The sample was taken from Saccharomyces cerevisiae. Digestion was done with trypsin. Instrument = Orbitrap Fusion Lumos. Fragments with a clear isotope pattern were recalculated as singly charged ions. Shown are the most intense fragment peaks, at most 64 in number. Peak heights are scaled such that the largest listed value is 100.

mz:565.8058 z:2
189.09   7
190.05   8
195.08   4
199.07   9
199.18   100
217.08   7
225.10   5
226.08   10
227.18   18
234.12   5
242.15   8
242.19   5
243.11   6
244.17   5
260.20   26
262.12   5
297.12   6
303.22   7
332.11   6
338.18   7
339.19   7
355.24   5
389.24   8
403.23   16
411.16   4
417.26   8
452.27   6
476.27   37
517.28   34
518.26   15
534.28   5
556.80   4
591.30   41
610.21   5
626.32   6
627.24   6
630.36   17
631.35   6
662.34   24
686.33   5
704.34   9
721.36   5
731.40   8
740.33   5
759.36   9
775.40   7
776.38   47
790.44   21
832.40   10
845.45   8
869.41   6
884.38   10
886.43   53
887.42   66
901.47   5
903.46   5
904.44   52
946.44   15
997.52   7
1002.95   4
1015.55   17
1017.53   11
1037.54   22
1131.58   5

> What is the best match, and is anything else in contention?
LIQNAN(+0.98)SELK
Reliability: high
Competing matches: none close

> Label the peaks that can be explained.
260.20 y(2) | 389.24 y(3) | 476.27 y(4) | 591.30 y(5) | 662.34 y(6) | 776.38 y(7) | 904.44 y(8) | 1017.53 y(9) | 227.18 b(2) | 355.24 b(3) | 242.19 y(2)-H2O | 759.36 y(7)-NH3 | 886.43 y(8)-H2O | 887.42 y(8)-NH3 | 199.18 a(2) | 189.09 int SE-CO | 199.07 int SE-H2O | 217.08 int SE | 242.15 int IQ | 243.11 int QN | 332.11 int N(+0.98)SE